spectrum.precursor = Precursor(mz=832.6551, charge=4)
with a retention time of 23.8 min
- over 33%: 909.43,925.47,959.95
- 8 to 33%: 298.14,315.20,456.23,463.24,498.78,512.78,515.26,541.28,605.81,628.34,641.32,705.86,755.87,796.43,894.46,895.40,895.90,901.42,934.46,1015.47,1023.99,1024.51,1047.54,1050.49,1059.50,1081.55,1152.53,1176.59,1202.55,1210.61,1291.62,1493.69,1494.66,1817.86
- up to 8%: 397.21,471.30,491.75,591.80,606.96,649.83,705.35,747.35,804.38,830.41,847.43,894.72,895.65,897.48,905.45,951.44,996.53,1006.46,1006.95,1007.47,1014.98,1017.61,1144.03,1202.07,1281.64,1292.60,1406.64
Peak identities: 315.20: y3 +PAK, 471.30: y4 +R, 847.43: y7 +NMM, 934.46: y8 +S, 1047.54: y9 +I, 1176.59: y10 +E, 1291.62: y11 +D, 1406.64: y12 +D, 1493.69: y13 +S, 1817.86: y16 +PNL, 909.43: y16²⁺, 959.95: y17²⁺ +T, 1023.99: y18²⁺ +Q, 1059.50: y19²⁺ +A, 1152.53: y21²⁺ +GE, 1202.07: y22²⁺ +V, 515.26: b4, 628.34: b5 +L, 796.43: b7 +PA, 925.47: b8 +E, 463.24: b8²⁺, 512.78: b9²⁺ +V, 1081.55: b10 +G, 541.28: b10²⁺, 1210.61: b11 +E, 605.81: b11²⁺, 1281.64: b12 +A, 641.32: b12²⁺, 705.35: b13²⁺ +Q, 755.87: b14²⁺ +T, 830.41: y7-NH3, 951.44: y17-NH3²⁺, 1014.98: y18-H2O²⁺, 1015.47: y18-NH3²⁺, 1050.49: y19-H2O²⁺, 1144.03: y21-NH3²⁺, 897.48: a8, 298.14: int(PAE), 397.21: int(DLPA), 705.86: b13²⁺+i
Call: RKDDLPAEVGEAQTPNLSDDEISNMMRPAK (confident)
Formula: C137H227N41O51S2 | Calculated monoisotopic mass: 3326.5871 Da | Error: +1.3 ppm | Share of listed intensity explained: 75% | Bonds covered: 19 of 29 | From protein: Single domain receiver protein CleA (cleA, A0A0H3C5X2) | Position in protein: 168-197 | Organism: Caulobacter vibrioides | Measured neutral mass: 3326.591 Da | Residues whose order the peaks leave open: R1-D4, P6-A7, P15-L17, N24-M26, P28-K30

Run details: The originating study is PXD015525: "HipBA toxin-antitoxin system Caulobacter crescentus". Source species: Caulobacter vibrioides NA1000. Proteolytic enzyme: trypsin. Instrument used: Q Exactive. Fragmentation used: HCD.